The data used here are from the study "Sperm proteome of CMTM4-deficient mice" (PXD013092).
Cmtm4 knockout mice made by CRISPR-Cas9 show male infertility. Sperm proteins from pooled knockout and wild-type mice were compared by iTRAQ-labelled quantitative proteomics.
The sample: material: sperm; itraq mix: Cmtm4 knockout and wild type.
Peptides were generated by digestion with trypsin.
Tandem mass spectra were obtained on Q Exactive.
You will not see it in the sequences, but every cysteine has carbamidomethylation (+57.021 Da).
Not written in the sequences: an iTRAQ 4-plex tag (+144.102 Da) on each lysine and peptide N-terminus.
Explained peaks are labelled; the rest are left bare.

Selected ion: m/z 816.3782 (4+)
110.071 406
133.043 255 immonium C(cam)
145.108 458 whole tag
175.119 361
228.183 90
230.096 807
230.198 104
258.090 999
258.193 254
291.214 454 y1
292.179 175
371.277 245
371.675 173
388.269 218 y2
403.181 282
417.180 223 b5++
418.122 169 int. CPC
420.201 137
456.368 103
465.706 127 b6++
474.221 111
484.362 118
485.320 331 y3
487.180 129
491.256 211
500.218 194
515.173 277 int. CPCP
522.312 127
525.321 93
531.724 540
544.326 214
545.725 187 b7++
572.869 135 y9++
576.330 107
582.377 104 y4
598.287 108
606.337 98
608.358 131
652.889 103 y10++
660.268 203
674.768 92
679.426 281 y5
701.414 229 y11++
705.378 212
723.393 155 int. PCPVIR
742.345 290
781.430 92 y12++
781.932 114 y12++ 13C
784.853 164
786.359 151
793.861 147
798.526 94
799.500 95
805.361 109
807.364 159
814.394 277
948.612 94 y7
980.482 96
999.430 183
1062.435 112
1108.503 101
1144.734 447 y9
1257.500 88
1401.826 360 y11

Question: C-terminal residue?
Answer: Lysine [K].

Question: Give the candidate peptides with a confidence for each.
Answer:
1. DRCPCPCPCPCPCPCPVIRPPPPK - firm, 99%

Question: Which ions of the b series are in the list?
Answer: b5, b6 and b7.